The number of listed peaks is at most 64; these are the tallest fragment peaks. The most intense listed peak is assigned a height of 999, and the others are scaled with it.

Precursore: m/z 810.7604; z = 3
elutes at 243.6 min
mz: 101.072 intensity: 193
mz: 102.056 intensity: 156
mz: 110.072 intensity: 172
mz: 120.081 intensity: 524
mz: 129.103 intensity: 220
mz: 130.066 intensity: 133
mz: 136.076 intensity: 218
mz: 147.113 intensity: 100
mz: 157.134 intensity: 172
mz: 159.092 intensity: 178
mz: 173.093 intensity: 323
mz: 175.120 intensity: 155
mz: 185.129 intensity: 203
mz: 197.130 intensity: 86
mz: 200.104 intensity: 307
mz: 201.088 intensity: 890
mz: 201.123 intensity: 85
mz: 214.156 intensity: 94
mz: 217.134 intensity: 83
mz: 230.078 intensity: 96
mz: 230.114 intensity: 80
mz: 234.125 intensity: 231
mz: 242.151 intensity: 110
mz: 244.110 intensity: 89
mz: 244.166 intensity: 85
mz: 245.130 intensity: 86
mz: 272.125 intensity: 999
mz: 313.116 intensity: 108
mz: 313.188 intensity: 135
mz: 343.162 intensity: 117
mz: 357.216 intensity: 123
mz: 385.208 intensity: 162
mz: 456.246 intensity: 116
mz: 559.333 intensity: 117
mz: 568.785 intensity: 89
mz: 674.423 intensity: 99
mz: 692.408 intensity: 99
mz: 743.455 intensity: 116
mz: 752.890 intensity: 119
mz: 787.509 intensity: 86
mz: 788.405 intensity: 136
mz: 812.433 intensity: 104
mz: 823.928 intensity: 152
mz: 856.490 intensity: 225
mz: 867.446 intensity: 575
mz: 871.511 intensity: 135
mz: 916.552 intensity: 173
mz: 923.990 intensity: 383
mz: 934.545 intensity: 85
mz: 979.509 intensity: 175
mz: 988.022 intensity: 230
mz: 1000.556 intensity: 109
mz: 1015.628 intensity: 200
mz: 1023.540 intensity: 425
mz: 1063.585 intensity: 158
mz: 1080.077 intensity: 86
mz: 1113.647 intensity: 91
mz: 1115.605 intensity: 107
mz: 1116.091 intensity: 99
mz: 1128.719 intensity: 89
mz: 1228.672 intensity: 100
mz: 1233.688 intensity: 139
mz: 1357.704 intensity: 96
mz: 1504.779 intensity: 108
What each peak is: 147.113: y_1 | 559.333: y_4 | 743.455: y_6 | 871.511: y_7 | 1000.556: y_8 | 1113.647: y_9 | 1228.672: y_10 | 1357.704: y_11 | 1504.779: y_12 | 752.890: y_12(2+) | 788.405: y_13(2+) | 823.928: y_14(2+) | 867.446: y_15(2+) | 923.990: y_16(2+) | 988.022: y_17(2+) | 1023.540: y_18(2+) | 1080.077: y_19(2+) | 1115.605: y_20(2+) | 201.088: b_2 | 272.125: b_3 | 385.208: b_4 | 456.246: b_5 | 129.103: y_1-H2O | 979.509: y_17-NH3(2+) | 173.093: a_2 | 357.216: a_4 | 157.134: internal AL-CO | 185.129: internal AL | 200.104: internal AQ | 201.123: internal IS | 214.156: internal QI-CO | 230.114: internal SAA | 242.151: internal QI | 313.188: internal LAQ | 101.072: Imm-Q | 102.056: Imm-E | 120.081: Imm-F
Candidate peptides:
  AEALAQISAAFEDLEQALQQRK, 99%
Mods: none; Chemical formula: C105H172N30O36; Intensity explained: 70%; Protein: Tripartite motif-containing protein 3 (TRIM3, O75382); Order taken from the database: A1-E2, A17-L18, Q19-R21

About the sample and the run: Taxonomy: Homo sapiens. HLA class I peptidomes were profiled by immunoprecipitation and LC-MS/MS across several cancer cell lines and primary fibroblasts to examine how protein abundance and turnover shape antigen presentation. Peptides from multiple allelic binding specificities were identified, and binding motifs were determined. Experimental condition: material: cells; extract: HLA class I bound peptides (immunoprecipitation); fraction: SCX fraction 3. MS/MS fragmentation: HCD.